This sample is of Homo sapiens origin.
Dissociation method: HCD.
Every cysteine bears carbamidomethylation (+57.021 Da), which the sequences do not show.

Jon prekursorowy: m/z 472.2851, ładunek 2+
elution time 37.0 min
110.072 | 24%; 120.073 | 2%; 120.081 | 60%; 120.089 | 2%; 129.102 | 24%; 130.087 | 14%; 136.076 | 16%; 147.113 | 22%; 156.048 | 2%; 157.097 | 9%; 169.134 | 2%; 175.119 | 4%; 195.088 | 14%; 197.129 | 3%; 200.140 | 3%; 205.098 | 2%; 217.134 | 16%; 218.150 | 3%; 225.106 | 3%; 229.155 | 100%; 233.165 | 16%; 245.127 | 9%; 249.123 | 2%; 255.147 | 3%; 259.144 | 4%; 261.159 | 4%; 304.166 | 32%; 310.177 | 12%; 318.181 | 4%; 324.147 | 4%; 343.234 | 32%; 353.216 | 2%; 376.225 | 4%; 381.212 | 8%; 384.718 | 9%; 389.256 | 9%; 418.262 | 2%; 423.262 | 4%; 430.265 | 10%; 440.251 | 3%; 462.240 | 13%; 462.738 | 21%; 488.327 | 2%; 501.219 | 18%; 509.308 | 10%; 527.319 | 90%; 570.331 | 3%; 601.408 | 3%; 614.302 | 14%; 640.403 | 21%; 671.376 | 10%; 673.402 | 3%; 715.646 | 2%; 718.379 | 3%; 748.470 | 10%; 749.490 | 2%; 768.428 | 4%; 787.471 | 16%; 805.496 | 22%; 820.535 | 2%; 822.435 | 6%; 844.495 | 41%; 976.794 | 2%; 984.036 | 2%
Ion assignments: 147.113 y1, 343.234 y3, 430.265 y4, 527.319 y5, 640.403 y6, 787.471 y7, 844.495 y8, 157.097 b2, 304.166 b3, 130.087 y1-NH3, 229.155 y2-NH3, 509.308 y5-H2O, 129.102 a2, 169.134 internal PV-CO, 197.129 internal PV, 205.098 internal GF, 233.165 internal FI-CO, 261.159 internal FI, 318.181 internal GFI, 381.212 internal PSPV, 120.081 imm(F)
Top candidate: VGFIPSPVK
Reliability: near certain, 99%
Calculated monoisotopic mass: 942.5539 Da
Explained intensity: 64%
Bond coverage: 7 of 8
Taxon: Homo sapiens
Residues whose order the peaks leave open: P7-V8